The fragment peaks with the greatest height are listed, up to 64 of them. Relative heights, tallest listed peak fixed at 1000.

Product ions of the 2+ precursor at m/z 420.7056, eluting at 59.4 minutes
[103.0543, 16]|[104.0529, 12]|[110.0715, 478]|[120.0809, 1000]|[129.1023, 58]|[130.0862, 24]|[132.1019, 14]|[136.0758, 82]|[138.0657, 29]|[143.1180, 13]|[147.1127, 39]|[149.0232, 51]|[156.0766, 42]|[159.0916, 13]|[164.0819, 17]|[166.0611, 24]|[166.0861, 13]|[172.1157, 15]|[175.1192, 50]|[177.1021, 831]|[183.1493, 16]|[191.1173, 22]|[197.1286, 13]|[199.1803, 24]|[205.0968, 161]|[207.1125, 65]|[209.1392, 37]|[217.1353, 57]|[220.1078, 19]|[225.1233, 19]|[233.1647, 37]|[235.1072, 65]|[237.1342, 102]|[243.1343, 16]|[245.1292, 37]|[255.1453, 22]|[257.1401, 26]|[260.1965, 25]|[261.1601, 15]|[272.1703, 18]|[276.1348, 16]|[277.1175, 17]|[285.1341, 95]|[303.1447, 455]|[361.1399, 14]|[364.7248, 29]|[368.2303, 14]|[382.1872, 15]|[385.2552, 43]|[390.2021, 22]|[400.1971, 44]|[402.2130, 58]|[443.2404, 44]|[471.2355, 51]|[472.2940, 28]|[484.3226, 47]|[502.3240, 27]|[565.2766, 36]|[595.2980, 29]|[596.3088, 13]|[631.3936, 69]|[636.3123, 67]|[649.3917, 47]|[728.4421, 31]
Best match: GFAYVHF
Chance of being right: 95%
Modified residues: none | Theoretical neutral mass: 839.3966 Da | Precursor mass error: +0.0 ppm | Backbone bonds with an ion: 5 of 6 | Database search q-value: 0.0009 | Precursor neutral mass: 839.397 Da | Cleavage: one end was not made by the enzyme | Residues the ladder does not order: G1-F2
Peak annotations:
imm(H)	110.0715
imm(F)	120.0809
imm(Y)	136.0758
y1	166.0861
a2	177.1021
b2	205.0968
internal AY-CO	207.1125
internal VH-CO	209.1392
internal AY	235.1072
internal VH	237.1342
b3	276.1348
y2-H2O	285.1341
y2	303.1447
internal YVH	400.1971
y3	402.2130
internal AYVH	471.2355
y4	565.2766
y5	636.3123

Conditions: organism=Drosophila melanogaster. The proteins underwent trypsin digestion. Instrument: Q Exactive; fragmentation: HCD.